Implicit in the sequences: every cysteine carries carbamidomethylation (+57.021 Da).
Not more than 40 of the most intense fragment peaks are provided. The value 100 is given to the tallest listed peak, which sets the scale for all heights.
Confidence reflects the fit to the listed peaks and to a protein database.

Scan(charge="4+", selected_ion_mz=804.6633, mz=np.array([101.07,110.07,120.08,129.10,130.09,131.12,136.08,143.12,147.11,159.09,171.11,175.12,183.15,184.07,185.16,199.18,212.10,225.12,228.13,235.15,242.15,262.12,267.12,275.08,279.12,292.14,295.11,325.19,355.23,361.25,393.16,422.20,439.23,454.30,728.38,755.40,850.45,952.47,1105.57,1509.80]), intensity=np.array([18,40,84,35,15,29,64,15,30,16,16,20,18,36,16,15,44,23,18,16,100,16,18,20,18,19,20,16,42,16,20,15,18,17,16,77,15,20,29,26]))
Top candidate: IQLVCNPNLNFMYVPGHLSHMLFETLK, 0.90
Source protein: Protein-serine/threonine kinase (stk-48, Q7SCC3) | Neutral mass: 3214.624 Da | Order not fixed by the main ion series: I1-Q2, C5-N6, P7-V14, P15-L18, S19-E24, T25-L26
Marked peaks: 242.15 b2+, 120.08 F immonium, 755.40 y13++, 136.08 Y immonium, 212.10 internal-NP, 355.23 b3+, 110.07 H immonium, 129.10 y1-H2O+, 147.11 y1+, 1105.57 y9+, 1509.80 y13+, 225.12 b2-NH3+, 952.47 b24+++, 295.11 internal-MY, 275.08 internal-CN, 393.16 internal-NFM, 292.14 internal-PGH, 101.07 Q immonium, 439.23 internal-NPNL, 228.13 internal-NL, 267.12 internal-MY-CO, 279.12 internal-FM, 454.30 b4+, 325.19 internal-PNL, 262.12 internal-NF, 361.25 y3+, 728.38 b6+, 130.09 y1-NH3+

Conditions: Organism: Neurospora crassa. Recorded for this sample: strain: FGSC 2489; genotype: wild type; medium: Vogel's salts, pre-grown on 2% sucrose; treatment: cellobiose; dose: 0.5%; time: 2 minute. Protease for the digest: trypsin. The experiment used Q Exactive as its mass spectrometer.